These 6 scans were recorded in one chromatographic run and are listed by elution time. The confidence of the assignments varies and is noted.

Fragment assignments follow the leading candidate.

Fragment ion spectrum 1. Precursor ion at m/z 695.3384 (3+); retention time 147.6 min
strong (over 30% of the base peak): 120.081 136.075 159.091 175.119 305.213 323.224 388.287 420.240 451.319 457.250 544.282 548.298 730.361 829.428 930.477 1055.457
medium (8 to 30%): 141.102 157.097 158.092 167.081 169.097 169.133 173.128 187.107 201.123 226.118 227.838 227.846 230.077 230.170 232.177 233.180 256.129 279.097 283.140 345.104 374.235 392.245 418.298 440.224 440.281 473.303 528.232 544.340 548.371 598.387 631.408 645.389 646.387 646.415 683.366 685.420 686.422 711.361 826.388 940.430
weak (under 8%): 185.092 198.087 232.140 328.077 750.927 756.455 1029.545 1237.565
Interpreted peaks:
| m/z | ion |
|---|---|
| 175.119 | y1 |
| 232.140 | y2 |
| 457.250 | y4 |
| 544.282 | y5 |
| 730.361 | y6 |
| 829.428 | y7 |
| 930.477 | y8 |
| 1029.545 | y9 |
| 420.240 | b1 |
| 548.298 | b2 |
| 711.361 | b3 |
| 826.388 | b4 |
| 940.430 | b5 |
| 1055.457 | b6 |
| 158.092 | y1-NH3 |
| 440.224 | y4-NH3 |
| 1237.565 | b8-H2O |
| 392.245 | a1 |
| 683.366 | a3 |
| 157.097 | internal SP-CO |
| 167.081 | internal SP-H2O |
| 173.128 | internal VT-CO |
| 185.092 | internal SP |
| 201.123 | internal VT |
| 226.118 | internal PQ |
| 230.077 | internal DN |
| 279.097 | internal YD |
| 283.140 | internal PQG |
| 345.104 | internal DND |
| 136.075 | imm. Y |
| 159.091 | imm. W |
| 305.213 | cleaved tag |
Sequences that fit: {"(+304.21)-N(+0.98)QYDNDVTVWSPQGR": "99%"}
Molecular formula: C84[13C]7H135N23[15N]2O31
Calculated mass: 2082.9931 Da
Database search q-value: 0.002
Protein's organism: Homo sapiens
Neutral mass: 2082.993 Da
Order not shown by the fragments: P12-Q13

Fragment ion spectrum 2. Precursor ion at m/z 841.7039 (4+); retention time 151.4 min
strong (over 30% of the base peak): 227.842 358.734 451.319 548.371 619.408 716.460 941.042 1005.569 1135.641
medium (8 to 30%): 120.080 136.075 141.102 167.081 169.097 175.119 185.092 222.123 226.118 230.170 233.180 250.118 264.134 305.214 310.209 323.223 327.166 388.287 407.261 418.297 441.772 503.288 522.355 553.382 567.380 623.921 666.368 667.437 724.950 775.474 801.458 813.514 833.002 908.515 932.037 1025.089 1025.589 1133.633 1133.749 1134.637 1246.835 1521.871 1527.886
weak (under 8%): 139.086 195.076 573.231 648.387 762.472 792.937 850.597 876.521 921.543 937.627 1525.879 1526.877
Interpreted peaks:
| m/z | ion |
|---|---|
| 451.319 | y1 |
| 522.355 | y2 |
| 619.408 | y3 |
| 310.209 | y3++ |
| 716.460 | y4 |
| 358.734 | y4++ |
| 813.514 | y5 |
| 407.261 | y5++ |
| 418.297 | b1 |
| 850.597 | b2 |
| 937.627 | b3 |
| 1133.749 | b5 |
| 567.380 | b5++ |
| 1246.835 | b6 |
| 623.921 | b6++ |
| 667.437 | b7++ |
| 724.950 | b8++ |
| 441.772 | y6-H2O++ |
| 932.037 | b12-H3PO4++ |
| 141.102 | internal PA-CO |
| 167.081 | internal SP-H2O |
| 169.097 | internal PA |
| 185.092 | internal SP |
| 305.214 | cleaved tag |
Sequences that fit: {"(+304.21)-LK(+304.21)SPVLSN(+0.98)T(+79.97)TTEPASTM(+15.99)SPPPAK(+304.21)": "85%"}
Molecular formula: C126[13C]21H247N28[15N]6O49PS
Calculated mass: 3362.7866 Da
Protein's organism: Homo sapiens
Neutral mass: 3362.786 Da
Order not shown by the fragments: P4-V5, T9-S18

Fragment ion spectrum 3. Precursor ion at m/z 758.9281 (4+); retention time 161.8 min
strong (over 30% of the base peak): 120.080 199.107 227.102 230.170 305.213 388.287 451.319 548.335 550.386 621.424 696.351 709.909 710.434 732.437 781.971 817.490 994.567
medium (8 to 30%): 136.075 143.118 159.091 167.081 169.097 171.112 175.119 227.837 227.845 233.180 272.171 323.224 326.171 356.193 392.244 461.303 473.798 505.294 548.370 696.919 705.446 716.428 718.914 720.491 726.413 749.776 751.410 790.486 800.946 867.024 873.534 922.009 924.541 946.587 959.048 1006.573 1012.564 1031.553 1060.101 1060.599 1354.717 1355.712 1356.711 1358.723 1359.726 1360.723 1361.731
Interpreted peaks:
| m/z | ion |
|---|---|
| 451.319 | y1 |
| 550.386 | y2 |
| 621.424 | y3 |
| 720.491 | y4 |
| 946.587 | y6 |
| 473.798 | y6++ |
| 392.244 | b1 |
| 548.335 | b5++ |
| 696.919 | b8++ |
| 732.437 | b9++ |
| 781.971 | b10++ |
| 817.490 | b11++ |
| 867.024 | b12++ |
| 924.541 | b13++ |
| 959.048 | b14-H3PO4++ |
| 994.567 | b15-H3PO4++ |
| 461.303 | a2 |
| 326.171 | internal PEV |
| 305.213 | cleaved tag |
Sequences that fit: {"(+304.21)-SPSSK(+304.21)PSLAVAVDS(+79.97)APEVAVK(+304.21) picked at isotope +1": "99%"}
Molecular formula: C113[13C]21H227N26[15N]6O43P
Calculated mass: 3030.6824 Da
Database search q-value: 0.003
Protein's organism: Homo sapiens
Neutral mass: 3031.683 Da (M+1 peak)
Order not shown by the fragments: P2-K5, P6-L8, S14-A15, P16-E17

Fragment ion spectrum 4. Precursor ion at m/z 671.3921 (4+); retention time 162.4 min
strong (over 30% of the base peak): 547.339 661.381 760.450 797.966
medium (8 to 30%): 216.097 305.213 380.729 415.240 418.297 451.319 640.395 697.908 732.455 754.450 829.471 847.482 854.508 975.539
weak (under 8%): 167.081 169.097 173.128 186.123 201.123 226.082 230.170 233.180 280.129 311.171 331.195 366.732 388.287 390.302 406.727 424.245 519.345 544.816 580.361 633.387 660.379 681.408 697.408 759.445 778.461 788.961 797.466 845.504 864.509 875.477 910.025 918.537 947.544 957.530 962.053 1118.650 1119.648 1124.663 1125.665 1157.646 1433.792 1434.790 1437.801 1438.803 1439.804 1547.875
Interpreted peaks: no assignments
Sequences that fit: no confident match
Neutral mass: 2681.539 Da

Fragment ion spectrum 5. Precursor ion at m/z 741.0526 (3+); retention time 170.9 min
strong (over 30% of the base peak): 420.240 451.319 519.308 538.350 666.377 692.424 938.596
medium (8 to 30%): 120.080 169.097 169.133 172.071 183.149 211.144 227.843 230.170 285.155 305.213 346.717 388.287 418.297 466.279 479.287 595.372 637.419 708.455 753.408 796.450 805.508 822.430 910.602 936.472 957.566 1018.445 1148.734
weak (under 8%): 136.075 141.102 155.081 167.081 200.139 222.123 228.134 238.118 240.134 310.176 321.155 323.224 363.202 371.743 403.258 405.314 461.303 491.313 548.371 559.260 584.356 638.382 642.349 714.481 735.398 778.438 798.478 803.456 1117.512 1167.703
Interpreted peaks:
| m/z | ion |
|---|---|
| 451.319 | y1 |
| 538.350 | y2 |
| 595.372 | y3 |
| 692.424 | y4 |
| 346.717 | y4++ |
| 420.240 | b1 |
| 519.308 | b2 |
| 666.377 | b3 |
| 753.408 | b4 |
| 1018.445 | b6 |
| 1117.512 | b7 |
| 803.456 | y5-NH3 |
| 735.398 | b4-H2O |
| 491.313 | a2 |
| 638.382 | a3 |
| 155.081 | internal PG |
| 172.071 | internal GN |
| 200.139 | internal NL-CO |
| 228.134 | internal NL |
| 285.155 | internal GNL |
| 120.080 | imm. F |
| 305.213 | cleaved tag |
Sequences that fit: {"(+304.21)-DVFSC(+47.98)NVGNLQPGSK(+304.21)": "90%"}
Molecular formula: C82[13C]14H155N21[15N]4O32S
Calculated mass: 2220.1342 Da
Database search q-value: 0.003
Protein's organism: Homo sapiens
Neutral mass: 2220.136 Da
Order not shown by the fragments: C5-N6, G8-Q11

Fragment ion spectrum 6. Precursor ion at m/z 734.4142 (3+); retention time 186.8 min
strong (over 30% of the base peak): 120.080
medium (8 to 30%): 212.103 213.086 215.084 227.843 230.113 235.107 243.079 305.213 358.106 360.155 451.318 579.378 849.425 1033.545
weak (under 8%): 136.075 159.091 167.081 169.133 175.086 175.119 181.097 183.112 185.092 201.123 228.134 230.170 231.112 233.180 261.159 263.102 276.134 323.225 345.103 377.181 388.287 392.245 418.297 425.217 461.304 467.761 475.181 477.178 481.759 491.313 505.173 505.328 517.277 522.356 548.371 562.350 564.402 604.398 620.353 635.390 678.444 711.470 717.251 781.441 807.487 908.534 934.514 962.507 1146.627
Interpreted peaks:
| m/z | ion |
|---|---|
| 451.318 | y1 |
| 579.378 | y2 |
| 678.444 | y3 |
| 807.487 | y4 |
| 908.534 | y5 |
| 392.245 | b1 |
| 505.328 | b2 |
| 620.353 | b3 |
| 849.425 | b5 |
| 962.507 | b6 |
| 1033.545 | b7 |
| 1146.627 | b8 |
| 562.350 | y2-NH3 |
| 934.514 | a6 |
| 228.134 | internal NI |
| 261.159 | internal IF |
| 345.103 | internal N(+0.98)DN |
| 120.080 | imm. F |
| 305.213 | cleaved tag |
Sequences that fit: {"(+304.21)-SIN(+0.98)DNIAIFTEVQK(+304.21)": "85%", "(+304.21)-SINDN(+0.98)IAIFTEVQK(+304.21)": "10%"}
Molecular formula: C86[13C]14H163N19[15N]4O31
Calculated mass: 2200.2236 Da
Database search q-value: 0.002
Protein's organism: Homo sapiens
Neutral mass: 2200.221 Da
Order not shown by the fragments: D4-N5

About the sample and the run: Organism: Homo sapiens. The sample: method: TMTpro 18-plex, Orbitrap HCD MS2. Enzymatic digestion was performed using trypsin. For these spectra the fragmentation method was HCD.